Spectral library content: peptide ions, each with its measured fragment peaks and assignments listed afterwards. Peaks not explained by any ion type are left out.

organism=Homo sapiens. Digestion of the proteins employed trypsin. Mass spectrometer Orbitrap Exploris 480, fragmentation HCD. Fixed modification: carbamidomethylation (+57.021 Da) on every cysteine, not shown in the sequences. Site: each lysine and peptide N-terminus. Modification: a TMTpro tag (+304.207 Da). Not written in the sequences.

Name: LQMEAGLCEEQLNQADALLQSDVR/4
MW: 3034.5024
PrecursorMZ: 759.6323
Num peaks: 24
175.119 29 y1+
243.109 14 internal NQ
258.108 14 internal EQ
261.090 15 internal ME
274.187 100 y2+
290.080 23 internal CE
305.214 14 intact tag
418.298 45 b1+
419.123 18 internal CEE
476.246 20 y4+
546.357 97 b2+
547.182 13 internal CEEQ
604.305 47 y5+
677.397 56 b3+
717.389 59 y6+
806.440 48 b4+
830.473 27 y7+
877.477 25 b5+
901.510 34 y8+
934.498 78 b6+
1016.537 39 y9+
1047.582 26 b7+
1087.574 27 y10+
1329.676 15 y12+
Match probability: 99%

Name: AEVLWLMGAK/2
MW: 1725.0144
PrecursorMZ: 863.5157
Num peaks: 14
159.092 33 Imm-W
305.214 36 intact tag
348.257 16 a1+
376.251 54 b1+
451.320 44 y1+
477.299 17 a2+
505.294 100 b2+
579.378 32 y3+
604.362 65 b3+
710.419 27 y4+
717.446 72 b4+
823.503 17 y5+
903.526 31 b5+
1016.609 19 b6+
Match probability: 99%